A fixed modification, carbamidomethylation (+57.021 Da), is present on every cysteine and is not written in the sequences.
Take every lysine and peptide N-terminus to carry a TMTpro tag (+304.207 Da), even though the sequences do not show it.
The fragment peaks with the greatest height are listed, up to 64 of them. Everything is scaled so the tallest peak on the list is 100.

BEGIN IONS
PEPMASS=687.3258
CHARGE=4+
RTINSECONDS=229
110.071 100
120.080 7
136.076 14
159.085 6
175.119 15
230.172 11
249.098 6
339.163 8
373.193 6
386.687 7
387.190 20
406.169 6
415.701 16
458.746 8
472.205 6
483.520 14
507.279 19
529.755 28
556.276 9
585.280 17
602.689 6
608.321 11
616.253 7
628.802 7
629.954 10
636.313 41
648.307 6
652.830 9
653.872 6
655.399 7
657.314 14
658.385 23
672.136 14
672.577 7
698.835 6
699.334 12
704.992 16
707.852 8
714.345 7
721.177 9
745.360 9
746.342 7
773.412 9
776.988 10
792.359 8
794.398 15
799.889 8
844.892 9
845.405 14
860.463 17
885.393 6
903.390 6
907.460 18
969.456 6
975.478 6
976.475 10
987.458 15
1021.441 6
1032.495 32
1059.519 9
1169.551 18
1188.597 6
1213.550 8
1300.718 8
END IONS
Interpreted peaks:
y1	175.119
y5	658.385
y6	773.412
y8	975.478
y9	1032.495
y10	1169.551
y10²⁺	585.280
y15²⁺	844.892
b2	507.279
b3	636.313
b4²⁺	387.190
b5²⁺	415.701
b7²⁺	529.755
b9²⁺	628.802
b10²⁺	657.314
b11²⁺	707.852
b16²⁺	987.458
b10-H2O²⁺	648.307
b11-H2O²⁺	698.835
b20-NH3²⁺	1213.550
a3	608.321
H immonium	110.071
Y immonium	136.076
Likeliest peptide: SDEHGIDPTGTYHGDSDLQLER
ID confidence: 99%
Calculated monoisotopic mass: 2745.2803 Da
Precursor mass error: -2.2 ppm
Explained intensity: 55%
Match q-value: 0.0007
Neutral mass: 2745.274 Da
Order not shown by the fragments: S1-D2, I6-D7, P8-T9, D15-S16, L18-E21

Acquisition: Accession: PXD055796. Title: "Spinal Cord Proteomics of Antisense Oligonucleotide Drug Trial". Material from Homo sapiens was analysed. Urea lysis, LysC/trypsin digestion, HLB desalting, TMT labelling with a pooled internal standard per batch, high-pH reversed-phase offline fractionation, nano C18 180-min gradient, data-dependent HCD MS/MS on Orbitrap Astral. Conditions of this sample: run type: fraction series; material: spinal cord tissue; extract: high-pH reversed-phase peptide fraction; fraction: 28. The digest was prepared with trypsin. Fragment spectra were generated by HCD and measured on Orbitrap Astral.